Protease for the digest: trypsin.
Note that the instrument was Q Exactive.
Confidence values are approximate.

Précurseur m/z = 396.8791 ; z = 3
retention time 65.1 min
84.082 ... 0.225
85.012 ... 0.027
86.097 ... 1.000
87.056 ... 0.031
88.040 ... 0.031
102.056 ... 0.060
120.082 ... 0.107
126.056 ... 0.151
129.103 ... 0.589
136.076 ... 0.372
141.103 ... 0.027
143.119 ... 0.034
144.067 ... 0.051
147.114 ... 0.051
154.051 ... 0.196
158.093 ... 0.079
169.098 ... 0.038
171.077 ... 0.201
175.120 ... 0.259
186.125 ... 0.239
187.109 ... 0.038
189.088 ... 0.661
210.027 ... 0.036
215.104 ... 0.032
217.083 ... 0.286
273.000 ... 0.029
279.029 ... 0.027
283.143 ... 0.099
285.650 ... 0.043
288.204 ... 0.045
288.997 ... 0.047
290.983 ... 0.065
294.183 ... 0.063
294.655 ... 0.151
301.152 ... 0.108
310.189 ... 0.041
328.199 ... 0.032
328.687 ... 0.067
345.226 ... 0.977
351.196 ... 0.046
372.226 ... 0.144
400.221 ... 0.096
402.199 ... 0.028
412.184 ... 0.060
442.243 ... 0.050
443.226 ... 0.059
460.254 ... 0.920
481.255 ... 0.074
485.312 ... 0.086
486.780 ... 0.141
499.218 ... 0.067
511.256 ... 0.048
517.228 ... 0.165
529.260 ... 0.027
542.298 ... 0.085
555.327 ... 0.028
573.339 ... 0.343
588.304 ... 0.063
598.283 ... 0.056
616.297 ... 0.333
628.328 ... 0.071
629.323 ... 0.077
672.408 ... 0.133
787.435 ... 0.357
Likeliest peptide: SEGKDVLDGIR [0.99]
Modifications: none; Chemical formula: C49H85N15O19; Theoretical neutral mass: 1187.6146 Da; Precursor mass error: +0.7 ppm; Backbone bonds with an ion: 8 of 10; Precursor neutral mass: 1187.615 Da
Annotation: y1 = 175.120, y2 = 288.204, y3 = 345.226, y4 = 460.254, y5 = 573.339, y6 = 672.408, y7 = 787.435, y9 2+ = 486.780, b2 = 217.083, b4 = 402.199, b5 = 517.228, b6 = 616.297, y1-NH3 = 158.093, y3-NH3 = 328.199, y4-H2O = 442.243, y4-NH3 = 443.226, y5-H2O = 555.327, y10-H2O 2+ = 542.298, b5-H2O = 499.218, b6-H2O = 598.283, a2 = 189.088, a6 = 588.304, internal-GK = 186.125, internal-DV-CO = 187.109, internal-DV = 215.104, internal-GKD = 301.152, internal-GKDV = 400.221, Imm-K-NH3 = 84.082, Imm-L/I = 86.097, Imm-D = 88.040, Imm-E = 102.056